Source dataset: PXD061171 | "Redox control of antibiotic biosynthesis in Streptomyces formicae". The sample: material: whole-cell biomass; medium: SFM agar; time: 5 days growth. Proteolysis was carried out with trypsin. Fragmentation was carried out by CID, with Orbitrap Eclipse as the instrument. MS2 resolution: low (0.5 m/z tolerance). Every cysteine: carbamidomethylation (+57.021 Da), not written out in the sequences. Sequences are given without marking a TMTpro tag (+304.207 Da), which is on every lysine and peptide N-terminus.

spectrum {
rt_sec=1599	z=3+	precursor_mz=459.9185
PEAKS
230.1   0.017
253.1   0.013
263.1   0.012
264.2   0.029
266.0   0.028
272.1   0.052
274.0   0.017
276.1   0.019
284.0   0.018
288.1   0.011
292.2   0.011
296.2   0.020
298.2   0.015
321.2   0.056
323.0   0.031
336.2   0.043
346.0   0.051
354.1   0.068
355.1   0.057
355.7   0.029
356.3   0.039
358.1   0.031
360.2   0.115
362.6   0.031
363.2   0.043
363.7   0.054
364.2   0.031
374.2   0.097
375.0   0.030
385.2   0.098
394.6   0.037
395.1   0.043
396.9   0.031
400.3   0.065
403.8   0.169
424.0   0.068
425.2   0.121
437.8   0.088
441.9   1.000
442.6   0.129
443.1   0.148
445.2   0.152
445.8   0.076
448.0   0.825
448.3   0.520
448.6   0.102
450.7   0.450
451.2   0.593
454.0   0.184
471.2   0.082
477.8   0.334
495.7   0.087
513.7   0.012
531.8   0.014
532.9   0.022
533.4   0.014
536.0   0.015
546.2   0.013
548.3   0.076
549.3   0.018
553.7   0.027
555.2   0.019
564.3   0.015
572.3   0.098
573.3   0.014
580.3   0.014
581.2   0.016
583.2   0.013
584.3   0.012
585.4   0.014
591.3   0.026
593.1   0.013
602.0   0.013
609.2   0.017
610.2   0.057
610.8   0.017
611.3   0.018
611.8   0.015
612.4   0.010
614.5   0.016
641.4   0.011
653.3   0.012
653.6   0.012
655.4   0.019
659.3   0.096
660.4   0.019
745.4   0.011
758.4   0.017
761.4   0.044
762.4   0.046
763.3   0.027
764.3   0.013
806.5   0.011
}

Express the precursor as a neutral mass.
Applying (m/z − 1.00728) × 3 yields 1376.734 Da.

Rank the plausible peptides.
TANQSTAQPR
P(correct): 0.99

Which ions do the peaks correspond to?
272.1: y2
400.3: y3
471.2: y4
572.3: y5
659.3: y6
451.2: y8²⁺
591.3: b3
360.2: b4²⁺
403.8: b5²⁺
385.2: y7-H2O²⁺
477.8: y9-H2O²⁺
445.2: b6-H2O²⁺
573.3: y5 M+1
660.4: y6 M+1

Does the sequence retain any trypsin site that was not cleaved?
None present.

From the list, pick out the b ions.
b3, b4 and b5.